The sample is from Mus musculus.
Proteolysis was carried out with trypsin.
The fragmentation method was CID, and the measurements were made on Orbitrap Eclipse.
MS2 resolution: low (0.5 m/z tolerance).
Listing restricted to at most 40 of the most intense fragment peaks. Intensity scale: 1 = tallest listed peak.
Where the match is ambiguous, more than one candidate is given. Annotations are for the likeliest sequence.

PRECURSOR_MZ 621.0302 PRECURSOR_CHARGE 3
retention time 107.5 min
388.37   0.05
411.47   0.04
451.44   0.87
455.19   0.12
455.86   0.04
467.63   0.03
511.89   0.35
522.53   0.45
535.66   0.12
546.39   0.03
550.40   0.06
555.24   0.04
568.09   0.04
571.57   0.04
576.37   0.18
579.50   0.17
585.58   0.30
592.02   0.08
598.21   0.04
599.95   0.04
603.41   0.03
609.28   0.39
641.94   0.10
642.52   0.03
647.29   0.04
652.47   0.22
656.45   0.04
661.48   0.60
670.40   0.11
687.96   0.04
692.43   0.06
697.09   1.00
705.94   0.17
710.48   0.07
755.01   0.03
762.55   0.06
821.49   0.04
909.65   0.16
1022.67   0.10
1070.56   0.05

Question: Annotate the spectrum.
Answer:
y1	451.44
y2	522.53
y3	609.28
y4	710.48
y7++	550.40
b4	762.55
b5	909.65
b5++	455.19
b6	1022.67
b6++	511.89
b7++	576.37
b9++	670.40
b10++	705.94
y4-H2O	692.43
y5-H2O++	411.47
y9-H2O++	656.45
b9-H2O++	661.48
b10-H2O++	697.09
a3	603.41

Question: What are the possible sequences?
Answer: (tmtpro)-LNVMFIETSAK(tmtpro) [99%]

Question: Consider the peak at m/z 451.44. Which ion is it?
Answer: You are looking at y1 at m/z 451.44, which corresponds to the last residue (K), charge 1+.

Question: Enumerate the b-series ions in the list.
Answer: b4, b5, b6, b7, b9 and b10.

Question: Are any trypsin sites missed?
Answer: Zero missed sites.

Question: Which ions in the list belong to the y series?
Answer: y1, y2, y3, y4 and y7.